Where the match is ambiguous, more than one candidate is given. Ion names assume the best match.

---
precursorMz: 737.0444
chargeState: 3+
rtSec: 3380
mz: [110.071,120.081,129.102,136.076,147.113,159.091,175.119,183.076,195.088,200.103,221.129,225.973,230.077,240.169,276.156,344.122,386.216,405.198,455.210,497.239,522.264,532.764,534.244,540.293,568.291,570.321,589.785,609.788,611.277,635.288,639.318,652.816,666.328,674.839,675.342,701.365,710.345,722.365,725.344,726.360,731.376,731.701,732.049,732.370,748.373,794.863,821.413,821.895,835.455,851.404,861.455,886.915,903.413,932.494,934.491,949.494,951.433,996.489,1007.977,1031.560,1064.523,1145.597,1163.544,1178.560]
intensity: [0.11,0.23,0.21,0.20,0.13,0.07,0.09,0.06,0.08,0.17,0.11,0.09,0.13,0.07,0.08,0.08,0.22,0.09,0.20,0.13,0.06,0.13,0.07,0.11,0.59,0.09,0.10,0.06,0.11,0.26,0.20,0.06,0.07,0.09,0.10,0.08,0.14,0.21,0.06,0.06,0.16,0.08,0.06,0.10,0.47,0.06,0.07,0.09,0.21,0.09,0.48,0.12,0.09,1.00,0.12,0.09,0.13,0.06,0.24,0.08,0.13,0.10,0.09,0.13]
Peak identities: 147.11 = y1, 276.16 = y2, 405.20 = y3, 534.24 = y4, 635.29 = y5, 748.37 = y6, 861.46 = y7, 932.49 = y8, 1031.56 = y9, 1145.60 = y10, 821.41 = y15++, 195.09 = b2, 455.21 = b4, 568.29 = b5, 722.37 = b7, 835.46 = b8, 949.49 = b9, 1064.52 = b10, 532.76 = b10++, 1178.56 = b11, 589.79 = b11++, 639.32 = b12++, 674.84 = b13++, 731.38 = b14++, 129.10 = y1-H2O, 666.33 = b13-NH3++, 540.29 = a5, 230.08 = internal ND, 344.12 = internal NDN, 497.24 = internal PGIND, 611.28 = internal PGINDN, 110.07 = imm(H), 675.34 = b13++ isotope
Putative peptide: GHIM(ox)IPGINDNVALLTEEEK (99%)
Modified residues: oxidation on M4; Formula: C95H157N25O33S; Error: +0.8 ppm; Intensity explained: 66%; Bond coverage: 16 of 19; Measured neutral mass: 2208.111 Da

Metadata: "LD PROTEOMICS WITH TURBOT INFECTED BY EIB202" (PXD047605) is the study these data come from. The sample originates from Scophthalmus maximus. Experimental condition: material: liver lipid droplets; time: 48 hours post-injection; treatment: PBS injection (control). Cleavage enzyme: trypsin. Acquired on Q Exactive HF with HCD.